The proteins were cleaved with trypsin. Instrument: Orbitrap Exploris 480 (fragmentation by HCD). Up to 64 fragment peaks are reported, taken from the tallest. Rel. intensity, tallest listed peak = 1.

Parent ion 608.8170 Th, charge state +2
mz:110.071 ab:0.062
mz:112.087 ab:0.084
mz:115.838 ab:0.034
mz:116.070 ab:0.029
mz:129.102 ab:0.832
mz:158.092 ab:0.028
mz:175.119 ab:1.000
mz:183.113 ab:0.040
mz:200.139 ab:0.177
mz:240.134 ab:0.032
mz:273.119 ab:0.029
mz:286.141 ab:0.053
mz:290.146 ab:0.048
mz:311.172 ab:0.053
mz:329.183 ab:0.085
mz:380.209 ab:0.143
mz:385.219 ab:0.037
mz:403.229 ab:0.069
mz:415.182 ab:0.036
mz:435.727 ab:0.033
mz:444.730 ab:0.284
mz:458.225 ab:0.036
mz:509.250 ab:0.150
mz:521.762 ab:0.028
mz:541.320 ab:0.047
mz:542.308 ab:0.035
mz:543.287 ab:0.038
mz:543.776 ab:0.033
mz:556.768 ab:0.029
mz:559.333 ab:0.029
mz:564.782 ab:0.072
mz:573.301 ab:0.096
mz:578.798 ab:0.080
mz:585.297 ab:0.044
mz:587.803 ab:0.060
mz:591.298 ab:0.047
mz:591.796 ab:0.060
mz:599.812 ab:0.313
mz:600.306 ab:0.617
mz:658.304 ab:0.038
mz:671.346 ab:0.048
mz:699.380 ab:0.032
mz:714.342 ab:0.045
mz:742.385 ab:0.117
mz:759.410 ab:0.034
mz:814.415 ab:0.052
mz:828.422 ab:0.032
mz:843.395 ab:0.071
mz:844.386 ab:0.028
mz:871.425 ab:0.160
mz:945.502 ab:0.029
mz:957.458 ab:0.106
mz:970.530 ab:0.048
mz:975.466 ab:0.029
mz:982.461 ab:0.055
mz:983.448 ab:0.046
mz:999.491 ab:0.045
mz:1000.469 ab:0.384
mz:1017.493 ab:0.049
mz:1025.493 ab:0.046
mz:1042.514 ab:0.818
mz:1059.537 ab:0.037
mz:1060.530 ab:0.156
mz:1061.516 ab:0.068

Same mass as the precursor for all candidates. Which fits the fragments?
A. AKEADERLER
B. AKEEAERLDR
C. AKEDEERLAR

The answer is B.

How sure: 99%
Annotation: 112.087 [immonium R-NH3], 158.092 [y1-NH3], 175.119 [y1], 183.113 [b2-NH3], 200.139 [b2], 273.119 [y2-NH3], 290.146 [y2], 311.172 [b3-H2O], 329.183 [b3], 380.209 [y6^2], 385.219 [y3-H2O], 403.229 [y3], 435.727 [y7-H2O^2], 444.730 [y7^2], 458.225 [b4], 509.250 [y8^2], 521.762 [b9^2], 541.320 [y4-H2O], 542.308 [y4-NH3], 559.333 [y4], 564.782 [y9-NH3^2], 573.301 [y9^2], 599.812 [p-H2O^2], 600.306 [p-NH3^2], 658.304 [b6], 671.346 [y5-NH3], 742.385 [y6-NH3], 759.410 [y6], 871.425 [y7-NH3], 999.491 [y8-H2O], 1000.469 [y8-NH3], 1017.493 [y8], 1025.493 [b9-NH3], 1042.514 [b9]